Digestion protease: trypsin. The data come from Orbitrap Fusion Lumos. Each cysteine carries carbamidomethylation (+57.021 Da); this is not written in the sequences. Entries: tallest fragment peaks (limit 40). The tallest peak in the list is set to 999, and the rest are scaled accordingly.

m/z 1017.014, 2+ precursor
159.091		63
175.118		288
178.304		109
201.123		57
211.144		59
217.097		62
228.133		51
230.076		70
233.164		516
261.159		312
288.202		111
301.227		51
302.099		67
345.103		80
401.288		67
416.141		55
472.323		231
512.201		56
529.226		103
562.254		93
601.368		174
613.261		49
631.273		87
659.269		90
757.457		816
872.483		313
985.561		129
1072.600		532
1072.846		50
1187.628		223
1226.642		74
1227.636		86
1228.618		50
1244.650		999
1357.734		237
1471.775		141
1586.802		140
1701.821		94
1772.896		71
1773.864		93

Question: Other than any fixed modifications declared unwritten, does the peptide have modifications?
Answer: No, none to report.

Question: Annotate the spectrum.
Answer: y1 +R = 175.118; y2 +I = 288.202; y3 +L = 401.288; y4 +A = 472.323; y5 +E = 601.368; y7 +GV = 757.457; y8 +D = 872.483; y9 +L = 985.561; y10 +S = 1072.600; y11 +D = 1187.628; y12 +G = 1244.650; y13 +L = 1357.734; y14 +N = 1471.775; y15 +D = 1586.802; y16 +D = 1701.821; b2 +FL = 261.159; b5 +ADD = 562.254; y12-H2O = 1226.642; y12-NH3 = 1227.636; b6-NH3 = 659.269; a2 = 233.164; int. SL = 201.123; int. NL = 228.133; int. DN = 230.076; int. ADD = 302.099; int. DDN = 345.103; int. ADDN = 416.141

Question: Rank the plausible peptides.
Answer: FLADDNLGDSLDGVEALIR
Match confidence: very strong

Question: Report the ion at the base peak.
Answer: The ion at m/z 1244.650 is y12, corresponding to the last 12 residues (GDSLDGVEALIR), charge 1+.

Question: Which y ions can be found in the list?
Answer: y1, y2, y3, y4, y5, y7, y8, y9, y10, y11, y12, y13, y14, y15 and y16.

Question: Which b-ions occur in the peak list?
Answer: b2 and b5.